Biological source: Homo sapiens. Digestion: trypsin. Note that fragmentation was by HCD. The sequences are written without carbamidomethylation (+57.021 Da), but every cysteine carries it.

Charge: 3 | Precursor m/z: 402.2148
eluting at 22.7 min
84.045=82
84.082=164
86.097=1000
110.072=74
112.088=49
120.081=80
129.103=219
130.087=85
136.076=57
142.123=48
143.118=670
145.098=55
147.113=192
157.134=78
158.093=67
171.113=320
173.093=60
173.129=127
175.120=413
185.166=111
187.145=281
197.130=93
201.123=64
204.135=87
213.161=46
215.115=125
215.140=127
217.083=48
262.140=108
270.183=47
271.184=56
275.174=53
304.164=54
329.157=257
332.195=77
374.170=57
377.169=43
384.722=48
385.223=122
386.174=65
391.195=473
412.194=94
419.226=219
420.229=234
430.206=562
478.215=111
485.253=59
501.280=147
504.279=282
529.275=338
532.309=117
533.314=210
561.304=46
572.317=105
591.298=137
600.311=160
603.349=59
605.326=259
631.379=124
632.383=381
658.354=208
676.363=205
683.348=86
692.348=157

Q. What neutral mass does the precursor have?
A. Multiplying (m/z − 1.00728) by 3 gives a neutral mass of 1203.623 Da.

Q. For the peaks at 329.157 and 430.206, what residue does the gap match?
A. The residue matching the gap of 101.049 is threonine (T), residue mass 101.048.

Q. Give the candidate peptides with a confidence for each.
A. RGDTVATLSER
Confidence: very strong, 99%

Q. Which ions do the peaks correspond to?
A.
86.097  immonium L/I
143.118  int(VA-28)
430.206  b4
391.195  y3
175.120  y1
529.275  b5
171.113  int(VA)
504.279  y4
187.145  int(TL-28)
605.326  y5
329.157  b3
658.354  y6-18
676.363  y6
600.311  b6
501.280  a5
173.129  int(TV-28)
215.140  int(TL)
572.317  a6
412.194  b4-18
197.130  int(TL-18)
683.348  b7-18
84.045  immonium E-18
158.093  y1-17
201.123  int(TV)
173.093  int(AT)
374.170  y3-17
145.098  int(AT-28)
304.164  y2
112.088  immonium R-17
217.083  int(DT)